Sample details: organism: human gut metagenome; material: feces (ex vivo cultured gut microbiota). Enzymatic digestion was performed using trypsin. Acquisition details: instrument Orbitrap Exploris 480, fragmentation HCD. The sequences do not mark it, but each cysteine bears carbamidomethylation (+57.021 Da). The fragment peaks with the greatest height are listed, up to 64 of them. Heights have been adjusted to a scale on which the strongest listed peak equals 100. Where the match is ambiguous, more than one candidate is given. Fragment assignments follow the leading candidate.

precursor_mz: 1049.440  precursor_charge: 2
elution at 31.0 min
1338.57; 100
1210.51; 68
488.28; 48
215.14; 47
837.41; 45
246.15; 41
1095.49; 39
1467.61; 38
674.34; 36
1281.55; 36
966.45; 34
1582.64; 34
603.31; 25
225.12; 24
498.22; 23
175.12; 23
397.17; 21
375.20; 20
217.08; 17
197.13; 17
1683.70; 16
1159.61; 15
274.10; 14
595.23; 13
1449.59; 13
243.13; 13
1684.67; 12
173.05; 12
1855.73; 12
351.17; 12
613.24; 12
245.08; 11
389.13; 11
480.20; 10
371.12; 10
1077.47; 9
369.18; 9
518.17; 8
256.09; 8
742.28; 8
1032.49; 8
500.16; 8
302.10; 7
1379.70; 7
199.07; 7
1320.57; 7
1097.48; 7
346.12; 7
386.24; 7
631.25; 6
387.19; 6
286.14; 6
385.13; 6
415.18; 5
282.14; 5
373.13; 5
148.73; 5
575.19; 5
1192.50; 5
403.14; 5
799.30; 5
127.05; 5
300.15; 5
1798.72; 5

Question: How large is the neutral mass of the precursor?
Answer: 2096.865 Da. Working: subtract the proton mass 1.00728 from the m/z, then multiply by 2.

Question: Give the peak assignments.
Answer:
m/z 175.12: y(1)
m/z 246.15: y(2)
m/z 375.20: y(3)
m/z 488.28: y(4)
m/z 603.31: y(5)
m/z 674.34: y(6)
m/z 837.41: y(7)
m/z 966.45: y(8)
m/z 1095.49: y(9)
m/z 1210.51: y(10)
m/z 1281.55: y(11)
m/z 1338.57: y(12)
m/z 1467.61: y(13)
m/z 1582.64: y(14)
m/z 1683.70: y(15)
m/z 1798.72: y(16)
m/z 1855.73: y(17)
m/z 243.13: b(2)
m/z 300.15: b(3)
m/z 415.18: b(4)
m/z 631.25: b(6)
m/z 1077.47: y(9)-H2O
m/z 1192.50: y(10)-H2O
m/z 1320.57: y(12)-H2O
m/z 225.12: b(2)-H2O
m/z 282.14: b(3)-H2O
m/z 397.17: b(4)-H2O
m/z 498.22: b(5)-H2O
m/z 613.24: b(6)-H2O
m/z 742.28: b(7)-H2O
m/z 799.30: b(8)-H2O
m/z 215.14: a(2)
m/z 387.19: a(4)
m/z 173.05: GD internal
m/z 199.07: DT-H2O internal
m/z 217.08: DT internal
m/z 245.08: DE internal
m/z 256.09: GDT-H2O internal
m/z 274.10: GDT internal
m/z 286.14: LGD internal
m/z 302.10: DEG internal
m/z 346.12: TDE internal
m/z 373.13: DEGA internal
m/z 389.13: GDTD internal
m/z 403.14: TDEG internal

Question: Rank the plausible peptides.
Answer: ELGDTDEGADEEYADLEAR
Estimated probability: 0.99
Other candidates: none

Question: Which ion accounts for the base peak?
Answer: Ion: y(12). m/z: 1338.57. Corresponds to the last 12 residues (GADEEYADLEAR), charge 1+.

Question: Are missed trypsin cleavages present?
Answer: No site was missed.

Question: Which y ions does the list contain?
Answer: y1, y2, y3, y4, y5, y6, y7, y8, y9, y10, y11, y12, y13, y14, y15, y16 and y17.

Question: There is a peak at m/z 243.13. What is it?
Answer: The ion at m/z 243.13 is b(2), corresponding to the first 2 residues (EL), charge 1+.